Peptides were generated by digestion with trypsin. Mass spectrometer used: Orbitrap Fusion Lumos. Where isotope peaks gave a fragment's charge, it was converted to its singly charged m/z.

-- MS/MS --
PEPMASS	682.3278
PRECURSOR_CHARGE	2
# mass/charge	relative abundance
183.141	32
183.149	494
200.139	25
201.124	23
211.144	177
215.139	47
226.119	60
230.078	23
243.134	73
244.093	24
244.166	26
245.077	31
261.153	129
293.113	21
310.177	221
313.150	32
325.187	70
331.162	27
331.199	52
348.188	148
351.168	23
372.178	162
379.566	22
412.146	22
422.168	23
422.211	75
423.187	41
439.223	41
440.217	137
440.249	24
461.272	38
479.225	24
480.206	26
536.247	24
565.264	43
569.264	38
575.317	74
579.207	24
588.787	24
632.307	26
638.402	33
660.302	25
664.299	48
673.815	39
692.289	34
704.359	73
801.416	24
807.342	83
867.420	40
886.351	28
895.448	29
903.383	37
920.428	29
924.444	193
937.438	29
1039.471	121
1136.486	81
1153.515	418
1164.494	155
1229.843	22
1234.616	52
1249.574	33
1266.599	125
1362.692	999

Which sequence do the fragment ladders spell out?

Neutral mass 1362.641 Da (precursor m/z 682.3278, 2+).

Reading the y ions from the C-terminus, with water plus a proton (19.018) as the start:
y2 261.153: +242.135 = a gap consistent with E + L/I, or K + N
y3 348.188: +87.035 = S
y4 461.272: +113.084 = L/I
y5 575.317: +114.045 = N
y6 704.359: +129.042 = E
y7 867.420: +163.061 = Y
y8 924.444: +57.024 = G
y9 1039.471: +115.027 = D
y10 1153.515: +114.044 = N
y11 1266.599: +113.084 = L/I
From the final y ion to the full peptide (MH+): 97.05 = P

b series | from N-terminus | start H+ (1.007):
b2 211.144: +210.137 = a gap consistent with L/I + P
b3 325.187: +114.043 = N
b4 440.217: +115.030 = D
b6 660.302: +220.085 = a gap consistent with G + Y
b8 903.383: +243.081 = a gap consistent with D + Q, or E + N, or G + W

So far the sequence reads PLNDGYENLS<gap 242.135>, with masses in place of the unread parts. Leu and Ile weigh the same, so both are written L.

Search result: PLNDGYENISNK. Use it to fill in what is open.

- NK: calculated 242.138, observed 242.135
The whole peptide comes to 1362.642 Da, against 1362.641 measured.

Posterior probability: 99%
Peak assignments: a_2+ 183.149, int IS 201.124, b_2+ 211.144, int ND 230.078, int EN 244.093, y_2+ 261.153, int YE 293.113, b_3+ 325.187, y_3-NH3+ 331.162, y_3+ 348.188, b_4-NH3+ 423.187, b_4+ 440.217, y_4+ 461.272, b_5-H2O+ 479.225, b_5-NH3+ 480.206, y_5+ 575.317, a_6+ 632.307, b_6+ 660.302, precursor-NH3++ 673.815, y_6+ 704.359, y_7+ 867.420, b_8-NH3+ 886.351, b_8+ 903.383, y_8+ 924.444, y_9+ 1039.471, y_10-NH3+ 1136.486, y_10+ 1153.515, y_11-NH3+ 1249.574, y_11+ 1266.599